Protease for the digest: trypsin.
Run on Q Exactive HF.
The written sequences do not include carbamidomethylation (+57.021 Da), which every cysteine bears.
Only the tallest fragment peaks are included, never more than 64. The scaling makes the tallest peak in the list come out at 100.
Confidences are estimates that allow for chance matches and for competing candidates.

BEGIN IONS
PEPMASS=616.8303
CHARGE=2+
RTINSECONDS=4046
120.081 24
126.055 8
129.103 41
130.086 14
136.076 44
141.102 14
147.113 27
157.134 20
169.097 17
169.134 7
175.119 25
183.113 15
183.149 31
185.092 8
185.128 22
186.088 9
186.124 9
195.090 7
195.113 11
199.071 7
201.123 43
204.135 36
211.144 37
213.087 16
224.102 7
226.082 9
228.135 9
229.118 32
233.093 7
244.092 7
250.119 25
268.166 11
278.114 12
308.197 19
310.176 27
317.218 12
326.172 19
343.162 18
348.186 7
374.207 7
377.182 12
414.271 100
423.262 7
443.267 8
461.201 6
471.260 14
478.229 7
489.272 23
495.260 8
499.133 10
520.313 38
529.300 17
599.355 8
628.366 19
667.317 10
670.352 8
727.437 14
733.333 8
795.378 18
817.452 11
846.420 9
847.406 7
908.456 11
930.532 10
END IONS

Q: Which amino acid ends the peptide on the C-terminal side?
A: Lysine (K).

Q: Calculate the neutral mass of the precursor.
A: It comes to 1231.646 Da, via (m/z − 1.00728) × 2.

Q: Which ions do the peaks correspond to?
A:
y1 +K 147.11
y2 +G 204.14
y3 +L 317.22
y4 +P 414.27
y5 +D 529.30
y6 +V 628.37
y7 +V 727.44
b2 +VE 229.12
b3 +N 343.16
y1-H2O 129.10
y1-NH3 130.09
y2-H2O 186.12
a2 201.12
int. PLG 268.17
int. DPL 326.17
int. NYV 377.18
imm. Y 136.08

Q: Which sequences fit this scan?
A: VENYVVDPLGK
Est. probability: 99%
Alternative assignments: nothing close

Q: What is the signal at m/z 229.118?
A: Ion b2 is the peak at m/z 229.118: the first 2 residues (VE), charge 1+.

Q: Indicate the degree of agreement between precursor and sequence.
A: Since the calculated m/z is 616.8297, the error works out to +1.0 ppm.

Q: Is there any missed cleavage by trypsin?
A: Missed cleavages: none.